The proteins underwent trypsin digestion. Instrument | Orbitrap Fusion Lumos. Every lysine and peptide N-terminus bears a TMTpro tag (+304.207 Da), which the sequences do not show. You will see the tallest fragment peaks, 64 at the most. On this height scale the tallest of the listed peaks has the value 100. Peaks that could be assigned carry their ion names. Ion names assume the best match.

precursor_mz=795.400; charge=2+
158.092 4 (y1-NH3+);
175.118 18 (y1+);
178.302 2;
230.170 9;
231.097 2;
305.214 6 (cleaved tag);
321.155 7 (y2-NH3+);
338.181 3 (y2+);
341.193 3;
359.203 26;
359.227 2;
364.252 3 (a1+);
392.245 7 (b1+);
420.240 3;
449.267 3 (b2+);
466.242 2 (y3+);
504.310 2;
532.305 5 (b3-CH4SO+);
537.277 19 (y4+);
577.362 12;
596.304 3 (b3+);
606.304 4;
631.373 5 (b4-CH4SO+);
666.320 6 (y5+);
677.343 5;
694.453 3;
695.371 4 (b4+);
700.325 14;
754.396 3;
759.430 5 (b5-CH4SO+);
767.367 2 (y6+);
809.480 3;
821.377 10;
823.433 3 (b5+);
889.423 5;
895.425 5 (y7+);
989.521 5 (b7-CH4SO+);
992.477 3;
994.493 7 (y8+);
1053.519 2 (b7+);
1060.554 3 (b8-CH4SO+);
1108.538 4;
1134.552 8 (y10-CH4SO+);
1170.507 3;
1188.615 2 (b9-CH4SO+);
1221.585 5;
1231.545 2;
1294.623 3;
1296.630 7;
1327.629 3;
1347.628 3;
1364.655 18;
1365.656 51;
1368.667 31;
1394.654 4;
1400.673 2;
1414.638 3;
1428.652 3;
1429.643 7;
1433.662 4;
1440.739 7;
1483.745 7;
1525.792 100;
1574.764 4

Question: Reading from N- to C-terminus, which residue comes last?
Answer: R (arginine).

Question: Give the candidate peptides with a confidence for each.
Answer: SGM[+15.9949]VQTEAQYR (prob. 99%)